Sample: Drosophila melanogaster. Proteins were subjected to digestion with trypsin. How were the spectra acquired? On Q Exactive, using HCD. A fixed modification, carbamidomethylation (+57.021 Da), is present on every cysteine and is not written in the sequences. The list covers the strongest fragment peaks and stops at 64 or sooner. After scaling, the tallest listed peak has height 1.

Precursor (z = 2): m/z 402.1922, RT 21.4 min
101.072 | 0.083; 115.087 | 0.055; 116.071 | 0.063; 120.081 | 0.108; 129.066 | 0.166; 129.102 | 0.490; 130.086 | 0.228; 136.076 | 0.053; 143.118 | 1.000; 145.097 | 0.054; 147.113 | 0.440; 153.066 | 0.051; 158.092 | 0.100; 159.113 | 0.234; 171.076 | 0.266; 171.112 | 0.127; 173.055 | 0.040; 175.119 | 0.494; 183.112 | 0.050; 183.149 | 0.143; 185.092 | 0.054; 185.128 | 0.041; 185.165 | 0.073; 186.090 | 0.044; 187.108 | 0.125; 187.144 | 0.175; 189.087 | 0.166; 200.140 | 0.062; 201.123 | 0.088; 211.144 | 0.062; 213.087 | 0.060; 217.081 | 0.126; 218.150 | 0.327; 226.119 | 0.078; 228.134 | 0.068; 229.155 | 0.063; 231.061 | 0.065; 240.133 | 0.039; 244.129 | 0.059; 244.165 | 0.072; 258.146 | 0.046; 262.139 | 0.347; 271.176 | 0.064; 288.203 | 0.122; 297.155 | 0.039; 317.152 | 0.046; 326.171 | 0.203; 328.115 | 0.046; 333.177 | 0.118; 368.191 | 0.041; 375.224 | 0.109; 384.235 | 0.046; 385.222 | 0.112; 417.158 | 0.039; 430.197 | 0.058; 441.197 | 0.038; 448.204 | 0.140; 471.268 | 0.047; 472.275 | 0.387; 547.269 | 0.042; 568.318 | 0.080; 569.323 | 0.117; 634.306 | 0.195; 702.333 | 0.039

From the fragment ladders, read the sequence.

Precursor at m/z 402.1922 and 2+, hence neutral mass 802.370 Da.

In the y series, reading runs from the C-terminus and begins at water plus a proton (19.018):
y1 147.113: +128.095 = K
y2 262.139: +115.026 = D
y3 375.224: +113.085 = L/I
y4 472.275: +97.051 = P
y6 702.333: +230.058 = a mass that would fit D + D
MH+ exceeds the last y ion by 101.04, corresponding to T

Sequence with mass gaps: T<gap 230.058>PLDK. Leu and Ile weigh the same, so both are written L.

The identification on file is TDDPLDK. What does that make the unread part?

DD accounts for the 230.058 gap (calc. 230.054).
Total: 802.371 Da calculated, 802.370 Da from the precursor.

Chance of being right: 99%
Peak annotations:
- 147.113: y1
- 262.139: y2
- 375.224: y3
- 472.275: y4
- 702.333: y6
- 217.081: b2
- 129.102: y1-H2O
- 130.086: y1-NH3
- 244.129: y2-H2O
- 189.087: a2
- 326.171: int. DPL
- 328.115: int. DDP
- 441.197: int. DDPL